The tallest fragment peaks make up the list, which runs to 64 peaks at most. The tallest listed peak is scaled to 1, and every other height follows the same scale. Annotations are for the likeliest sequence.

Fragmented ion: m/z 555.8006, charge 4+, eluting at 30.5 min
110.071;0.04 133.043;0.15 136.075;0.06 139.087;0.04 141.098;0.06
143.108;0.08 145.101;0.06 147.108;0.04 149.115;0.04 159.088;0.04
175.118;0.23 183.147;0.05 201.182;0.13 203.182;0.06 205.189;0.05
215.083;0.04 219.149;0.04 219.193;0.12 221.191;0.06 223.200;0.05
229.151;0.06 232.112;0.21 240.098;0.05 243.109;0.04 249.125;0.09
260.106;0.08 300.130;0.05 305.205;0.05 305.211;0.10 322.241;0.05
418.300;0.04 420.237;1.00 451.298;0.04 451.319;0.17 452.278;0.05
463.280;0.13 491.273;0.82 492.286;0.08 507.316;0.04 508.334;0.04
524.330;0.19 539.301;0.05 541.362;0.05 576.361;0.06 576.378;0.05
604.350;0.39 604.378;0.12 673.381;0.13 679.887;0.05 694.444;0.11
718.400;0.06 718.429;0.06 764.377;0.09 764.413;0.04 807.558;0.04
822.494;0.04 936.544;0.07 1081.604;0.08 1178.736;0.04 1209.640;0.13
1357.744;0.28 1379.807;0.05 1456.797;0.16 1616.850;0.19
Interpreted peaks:
- 175.118: y1
- 541.362: y4
- 1081.604: y9
- 1357.744: y11
- 1456.797: y12
- 1616.850: y13
- 420.237: b1
- 491.273: b2
- 604.350: b3
- 764.377: b4
- 524.330: y4-NH3
- 694.444: y6-NH3
- 822.494: y7-NH3
- 936.544: y8-NH3
- 463.280: a2
- 576.361: a3
- 232.112: internal C[Carbamidomethyl]V-CO
- 243.109: internal QN
- 260.106: internal C[Carbamidomethyl]V
- 300.130: internal NQG
- 133.043: immonium C(cam)
- 305.211: whole tag
Proposed peptides:
- [iTRAQ8plex]-DAIC[Carbamidomethyl]VFEQNQGLPLRR: 99%
Error: -2.5 ppm; Matched intensity: 63%; Backbone bonds with an ion: 8 of 15; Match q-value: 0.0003; Protein match: Amine oxidase (AOC3, A0ABI7X855); Residues: 427-442; Order taken from the database: F6-E7, Q8-L12, P13-R15

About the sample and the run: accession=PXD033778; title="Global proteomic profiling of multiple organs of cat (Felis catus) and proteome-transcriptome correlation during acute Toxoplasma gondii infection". The specimen is from Felis catus. Experimental condition: time: 7 days post-infection. The protein sample was treated with trypsin for digestion. The experiment used TripleTOF 5600 as its mass spectrometer.